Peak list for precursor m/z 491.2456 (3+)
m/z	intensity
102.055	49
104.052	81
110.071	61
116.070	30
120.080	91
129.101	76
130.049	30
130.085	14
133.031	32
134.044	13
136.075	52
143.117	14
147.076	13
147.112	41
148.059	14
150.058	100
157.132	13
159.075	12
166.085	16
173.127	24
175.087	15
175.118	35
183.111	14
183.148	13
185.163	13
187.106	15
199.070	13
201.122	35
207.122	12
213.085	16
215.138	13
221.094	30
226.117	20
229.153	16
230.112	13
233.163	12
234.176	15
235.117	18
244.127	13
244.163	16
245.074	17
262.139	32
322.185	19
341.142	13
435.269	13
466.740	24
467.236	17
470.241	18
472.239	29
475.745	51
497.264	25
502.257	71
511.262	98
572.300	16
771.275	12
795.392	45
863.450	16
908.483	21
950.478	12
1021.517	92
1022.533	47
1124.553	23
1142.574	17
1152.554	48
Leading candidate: HIRPIMDSAMVAM
Confidence in the match: high, 99%
Competing matches: none
Monoisotopic mass: 1470.7145 Da | Precursor error: +0.3 ppm | Matched intensity: 37% | Protein's organism: Blautia producta | Specificity: one end was not made by the enzyme | Residues the ladder does not order: H1-D7
Assigned peaks:
104.052 → Imm-M
110.071 → Imm-H
150.058 → y1
221.094 → y2
466.740 → b8-H2O++
467.236 → b8-NH3++
475.745 → b8++
502.257 → b9-H2O++
511.262 → b9++
863.450 → b7
950.478 → b8
1021.517 → b9
1152.554 → b10

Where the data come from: Sample source (organism): Blautia producta ATCC 27340 = DSM 2950. Digestion was done with trypsin. MS2 fragmentation method: HCD.